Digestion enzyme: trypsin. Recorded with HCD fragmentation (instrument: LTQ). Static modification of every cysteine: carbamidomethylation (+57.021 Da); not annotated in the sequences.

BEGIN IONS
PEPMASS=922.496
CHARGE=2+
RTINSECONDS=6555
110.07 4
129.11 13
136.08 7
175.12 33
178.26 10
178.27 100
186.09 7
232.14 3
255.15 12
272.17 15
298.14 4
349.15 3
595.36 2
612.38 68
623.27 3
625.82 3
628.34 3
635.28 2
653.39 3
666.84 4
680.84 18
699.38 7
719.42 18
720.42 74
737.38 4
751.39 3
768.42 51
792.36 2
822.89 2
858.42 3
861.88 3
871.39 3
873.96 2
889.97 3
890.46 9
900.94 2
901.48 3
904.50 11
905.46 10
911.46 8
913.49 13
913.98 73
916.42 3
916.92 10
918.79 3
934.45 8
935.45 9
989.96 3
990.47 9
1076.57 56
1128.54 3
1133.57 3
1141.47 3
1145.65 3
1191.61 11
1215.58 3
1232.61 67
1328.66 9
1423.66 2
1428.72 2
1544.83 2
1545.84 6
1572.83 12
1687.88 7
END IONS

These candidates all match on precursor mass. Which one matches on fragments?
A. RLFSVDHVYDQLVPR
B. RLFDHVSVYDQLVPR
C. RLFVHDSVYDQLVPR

Chosen: C (RLFVHDSVYDQLVPR). Match counts for b and y ions: 9 for A, 11 for B and 13 for C.

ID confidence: high
Fragment matches: {"y1": 175.12, "y2": 272.17, "y5": 612.38, "y9": 1076.57, "y10": 1191.61, "y11": 1328.66, "y14": 1687.88, "b5": 653.39, "b6": 768.42, "b10": 1232.61, "b11^2": 680.84, "b12^2": 737.38, "b13": 1572.83, "y2-NH3": 255.15, "y5-NH3": 595.36, "b6-NH3": 751.39, "b10-NH3": 1215.58, "a13": 1544.83, "precursor-H2O^2": 913.49, "precursor-NH3^2": 913.98, "immonium H": 110.07, "immonium Y": 136.08}